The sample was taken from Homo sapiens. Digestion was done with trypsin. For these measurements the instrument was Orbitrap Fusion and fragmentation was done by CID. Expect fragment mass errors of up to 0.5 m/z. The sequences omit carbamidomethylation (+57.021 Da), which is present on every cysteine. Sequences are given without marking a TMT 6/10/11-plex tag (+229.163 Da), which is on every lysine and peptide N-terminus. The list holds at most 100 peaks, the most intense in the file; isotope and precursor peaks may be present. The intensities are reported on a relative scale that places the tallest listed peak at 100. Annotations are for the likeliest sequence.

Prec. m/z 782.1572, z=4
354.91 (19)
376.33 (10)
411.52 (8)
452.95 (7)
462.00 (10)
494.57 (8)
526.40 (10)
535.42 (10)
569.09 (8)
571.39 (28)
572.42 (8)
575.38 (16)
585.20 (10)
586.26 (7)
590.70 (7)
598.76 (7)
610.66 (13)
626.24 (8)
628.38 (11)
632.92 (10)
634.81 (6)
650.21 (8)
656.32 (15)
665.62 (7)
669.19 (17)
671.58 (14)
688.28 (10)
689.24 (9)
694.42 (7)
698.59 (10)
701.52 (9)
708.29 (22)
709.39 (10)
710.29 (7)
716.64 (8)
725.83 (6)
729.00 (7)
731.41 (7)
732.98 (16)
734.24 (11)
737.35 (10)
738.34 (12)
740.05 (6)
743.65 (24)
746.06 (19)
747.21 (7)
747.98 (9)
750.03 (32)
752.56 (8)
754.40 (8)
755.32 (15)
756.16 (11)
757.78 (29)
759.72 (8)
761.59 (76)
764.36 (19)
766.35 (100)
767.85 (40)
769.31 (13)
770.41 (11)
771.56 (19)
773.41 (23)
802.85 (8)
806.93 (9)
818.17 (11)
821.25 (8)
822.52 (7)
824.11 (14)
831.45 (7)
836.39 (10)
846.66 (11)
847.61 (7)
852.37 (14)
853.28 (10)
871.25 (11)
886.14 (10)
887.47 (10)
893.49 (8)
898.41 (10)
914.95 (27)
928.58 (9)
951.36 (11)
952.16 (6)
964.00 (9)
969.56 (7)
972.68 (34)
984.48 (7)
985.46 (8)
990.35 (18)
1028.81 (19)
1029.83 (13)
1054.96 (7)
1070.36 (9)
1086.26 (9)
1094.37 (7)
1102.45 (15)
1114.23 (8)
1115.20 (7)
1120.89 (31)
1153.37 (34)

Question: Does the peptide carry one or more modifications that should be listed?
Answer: Yes, specifically oxidation on M7.

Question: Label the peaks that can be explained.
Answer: 585.20 is y(4), 656.32 is y(5), 898.41 is y(7), 914.95 is y(13)^2+, 972.68 is y(14)^2+, 1102.45 is y(16)^2+, 1153.37 is y(17)^2+, 571.39 is b(3), 708.29 is b(4), 354.91 is b(4)^2+, 462.00 is b(6)^2+, 535.42 is b(7)^2+, 572.42 is b(3) isotope, 709.39 is b(4) isotope

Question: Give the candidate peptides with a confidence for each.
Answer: {"ILDHLTM(+15.99)IDNKNESELEAHLCR": "high"}

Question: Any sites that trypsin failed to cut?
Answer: The missed-cleavage count is 1, with no cut after K11.